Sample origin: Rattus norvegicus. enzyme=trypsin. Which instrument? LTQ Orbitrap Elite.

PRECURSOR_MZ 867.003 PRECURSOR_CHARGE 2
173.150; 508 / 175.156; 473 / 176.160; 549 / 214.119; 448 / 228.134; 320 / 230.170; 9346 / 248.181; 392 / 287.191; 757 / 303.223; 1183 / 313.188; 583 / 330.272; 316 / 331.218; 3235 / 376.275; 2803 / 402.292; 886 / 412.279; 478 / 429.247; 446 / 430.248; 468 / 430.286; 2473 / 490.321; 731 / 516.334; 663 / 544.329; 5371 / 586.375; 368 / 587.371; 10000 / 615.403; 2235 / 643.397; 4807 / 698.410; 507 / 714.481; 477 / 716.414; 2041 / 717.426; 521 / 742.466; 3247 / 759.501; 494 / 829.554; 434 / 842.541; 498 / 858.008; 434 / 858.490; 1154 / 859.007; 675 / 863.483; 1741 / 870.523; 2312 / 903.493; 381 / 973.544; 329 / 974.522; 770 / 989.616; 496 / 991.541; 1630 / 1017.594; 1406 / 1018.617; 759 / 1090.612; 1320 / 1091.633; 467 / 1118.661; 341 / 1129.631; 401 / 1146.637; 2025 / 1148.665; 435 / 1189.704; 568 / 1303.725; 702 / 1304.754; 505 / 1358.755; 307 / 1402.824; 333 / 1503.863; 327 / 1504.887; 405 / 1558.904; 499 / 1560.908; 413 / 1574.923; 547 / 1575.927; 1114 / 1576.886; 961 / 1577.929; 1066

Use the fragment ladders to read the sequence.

Charge 2+ and m/z 867.003 put the neutral mass of the precursor at 1731.991 Da.

From a start of water plus a proton (19.018), the y ions read from the C-terminal end:
y1 376.275: +357.257 = K(+229.16)
y2 490.321: +114.046 = N
y3 587.371: +97.050 = P
y4 716.414: +129.043 = E
y5 863.483: +147.069 = F
y6 991.541: +128.058 = Q
y7 1090.612: +99.071 = V
y9 1303.725: +213.113 = a gap that may be G + R, or N + V (this step gives no order)
Delta (MH+ - last y): 429.27 = a gap that may be L/I + S, or T + V, after taking off the terminal +229.16 (this step gives no order)

b ions, from the N-terminus, starting at a proton (1.007):
b1 331.218: +330.211 = T with the terminal +229.16
b2 430.286: +99.068 = V
b3 544.329: +114.043 = N
b4 643.397: +99.068 = V
b5 742.466: +99.069 = V
b6 870.523: +128.057 = Q
b7 1017.594: +147.071 = F
b8 1146.637: +129.043 = E
Between the last b ion and the whole peptide (MH+ - H2O): 568.35 = residues not identified by this step

The matched peptide reads [+229.1629]-TVNVVQFEPNK[+229.1629] and has a calculated mass of 1731.993 Da.

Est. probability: 99%
Peak assignments:
  587.371 y3
  230.170 tag ion
  544.329 b3
  643.397 b4
  742.466 b5
  331.218 b1
  376.275 y1
  430.286 b2
  870.523 b6
  615.403 a4
  716.414 y4
  1146.637 b8
  863.483 y5
  991.541 y6
  1017.594 b7
  1090.612 y7
  303.223 a1
  858.490 precursor-NH3^2+
  402.292 a2
  974.522 y6-NH3
  490.321 y2
  1303.725 y9
  516.334 a3
  313.188 internal VNV
  698.410 y4-H2O
  412.279 b2-H2O
  214.119 internal VN
  228.134 internal VQ